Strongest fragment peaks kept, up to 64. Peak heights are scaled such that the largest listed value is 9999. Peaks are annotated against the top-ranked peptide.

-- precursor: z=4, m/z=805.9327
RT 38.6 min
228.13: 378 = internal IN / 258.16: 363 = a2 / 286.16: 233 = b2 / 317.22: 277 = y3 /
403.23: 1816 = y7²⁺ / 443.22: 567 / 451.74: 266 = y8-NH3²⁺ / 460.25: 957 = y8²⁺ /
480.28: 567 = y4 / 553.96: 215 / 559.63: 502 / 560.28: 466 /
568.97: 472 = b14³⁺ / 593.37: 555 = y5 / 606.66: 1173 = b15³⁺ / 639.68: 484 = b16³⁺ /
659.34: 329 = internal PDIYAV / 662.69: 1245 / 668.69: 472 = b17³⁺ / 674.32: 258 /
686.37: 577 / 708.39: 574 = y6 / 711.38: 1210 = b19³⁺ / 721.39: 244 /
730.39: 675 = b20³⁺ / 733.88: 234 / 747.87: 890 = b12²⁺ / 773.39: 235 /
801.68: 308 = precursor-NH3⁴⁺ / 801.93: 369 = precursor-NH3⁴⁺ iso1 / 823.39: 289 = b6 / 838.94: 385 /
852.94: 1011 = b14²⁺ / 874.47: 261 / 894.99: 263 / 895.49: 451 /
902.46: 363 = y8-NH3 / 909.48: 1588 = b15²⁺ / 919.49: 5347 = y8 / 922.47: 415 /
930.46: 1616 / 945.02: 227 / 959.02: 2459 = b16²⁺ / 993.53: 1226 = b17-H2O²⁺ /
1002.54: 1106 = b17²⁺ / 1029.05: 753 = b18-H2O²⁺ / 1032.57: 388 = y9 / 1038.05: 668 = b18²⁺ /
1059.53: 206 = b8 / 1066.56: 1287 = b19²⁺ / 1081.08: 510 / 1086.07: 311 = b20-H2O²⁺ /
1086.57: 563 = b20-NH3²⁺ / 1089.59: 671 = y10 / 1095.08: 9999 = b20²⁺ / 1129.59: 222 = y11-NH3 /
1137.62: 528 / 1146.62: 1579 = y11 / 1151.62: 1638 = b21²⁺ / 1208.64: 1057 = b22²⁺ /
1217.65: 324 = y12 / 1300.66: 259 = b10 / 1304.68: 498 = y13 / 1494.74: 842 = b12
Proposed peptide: WVDWHVVHQLGHPILVSAGGINPDIYAVK [very high]
PTMs: none | Formula: C152H226N40O38 | Monoisotopic mass: 3219.6982 Da | Mass error: +1.1 ppm | Explained intensity: 84% | Cleavages seen: 18 of 28 | Measured neutral mass: 3219.702 Da

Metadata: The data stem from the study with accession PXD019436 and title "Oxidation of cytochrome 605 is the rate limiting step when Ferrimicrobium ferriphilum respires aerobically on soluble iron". The material is from Ferrimicrobium acidiphilum DSM 19497. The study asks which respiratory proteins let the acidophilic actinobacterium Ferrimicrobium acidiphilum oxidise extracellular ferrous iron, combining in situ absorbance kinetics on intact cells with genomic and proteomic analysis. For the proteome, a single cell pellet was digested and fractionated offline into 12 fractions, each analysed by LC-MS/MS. Experimental condition: strain: DSM 19497; material: cells. Digest: trypsin. Fragmentation by HCD; spectra measured on Orbitrap Fusion.